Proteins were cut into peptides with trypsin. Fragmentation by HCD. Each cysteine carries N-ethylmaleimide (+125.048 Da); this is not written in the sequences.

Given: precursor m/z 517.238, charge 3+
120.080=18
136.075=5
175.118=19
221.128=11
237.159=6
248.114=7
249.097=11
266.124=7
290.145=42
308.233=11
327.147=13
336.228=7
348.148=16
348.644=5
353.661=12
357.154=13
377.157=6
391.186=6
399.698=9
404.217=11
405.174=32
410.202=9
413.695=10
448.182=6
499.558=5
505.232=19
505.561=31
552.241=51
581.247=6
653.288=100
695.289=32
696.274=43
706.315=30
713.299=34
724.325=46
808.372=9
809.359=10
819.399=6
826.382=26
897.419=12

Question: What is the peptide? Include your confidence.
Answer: {"QHQGFDLATFDDR": "confident"}

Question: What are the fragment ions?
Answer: y1 at 175.12 | y2 at 290.15 | y3 at 405.17 | y4 at 552.24 | y5 at 653.29 | y5^2+ at 327.15 | y6 at 724.33 | b2 at 266.12 | b6 at 713.30 | b6^2+ at 357.15 | b7 at 826.38 | b7^2+ at 413.70 | b8 at 897.42 | y6-H2O at 706.32 | y6-H2O^2+ at 353.66 | y7-H2O at 819.40 | y7-H2O^2+ at 410.20 | b2-H2O at 248.11 | b2-NH3 at 249.10 | b3-NH3 at 377.16 | b5-NH3 at 581.25 | b6-H2O at 695.29 | b6-NH3 at 696.27 | b6-H2O^2+ at 348.15 | b7-H2O at 808.37 | b7-NH3 at 809.36 | internal-QGFD at 448.18 | immonium F at 120.08

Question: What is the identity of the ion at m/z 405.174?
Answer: The identity of the m/z 405.174 peak is y3: the last 3 residues (DDR), charge 1+.

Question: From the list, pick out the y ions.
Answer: y1, y2, y3, y4, y5 and y6.

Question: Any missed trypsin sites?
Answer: No site was missed.